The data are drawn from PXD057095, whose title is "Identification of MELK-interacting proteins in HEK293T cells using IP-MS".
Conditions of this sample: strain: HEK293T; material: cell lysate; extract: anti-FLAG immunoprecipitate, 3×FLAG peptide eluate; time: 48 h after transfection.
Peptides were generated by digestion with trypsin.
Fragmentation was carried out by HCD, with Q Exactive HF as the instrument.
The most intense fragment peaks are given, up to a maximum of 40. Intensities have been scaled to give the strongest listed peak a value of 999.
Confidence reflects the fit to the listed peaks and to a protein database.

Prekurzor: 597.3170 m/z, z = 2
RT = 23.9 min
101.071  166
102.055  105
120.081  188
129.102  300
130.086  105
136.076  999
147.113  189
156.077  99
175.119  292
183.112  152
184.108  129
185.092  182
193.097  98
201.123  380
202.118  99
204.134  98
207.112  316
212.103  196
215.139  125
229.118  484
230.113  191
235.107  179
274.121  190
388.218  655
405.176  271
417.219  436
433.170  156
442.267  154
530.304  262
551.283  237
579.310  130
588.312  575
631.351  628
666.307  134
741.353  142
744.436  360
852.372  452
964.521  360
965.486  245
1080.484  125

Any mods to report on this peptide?
No modifications to list.

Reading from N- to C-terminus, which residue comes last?
R, that is, arginine.

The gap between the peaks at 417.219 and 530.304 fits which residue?
The distance between the peaks is 113.085, which fits the residue mass of leucine or isoleucine (L/I), 113.084.

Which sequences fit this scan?
QTGYLTIGGQR
How sure: 99%

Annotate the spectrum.
imm(Y)	136.08
y6	631.35
precursor-18(2+)	588.31
y4	417.22
y7	744.44
y9	964.52
y1	175.12
y5	530.30
b2-18	212.10
b2	230.11
a1	101.07
b4-17	433.17
int. LT	215.14
a2	202.12

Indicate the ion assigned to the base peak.
The peak at m/z 136.076 is the ion imm(Y), which here means the immonium ion of tyrosine.

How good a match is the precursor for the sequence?
theoretical_mz=597.3173; error=-0.5 ppm.

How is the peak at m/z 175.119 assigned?
The peak at m/z 175.119 belongs to y1, i.e. the last residue (R), charge 1+.

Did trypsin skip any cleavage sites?
Missed cleavages: none.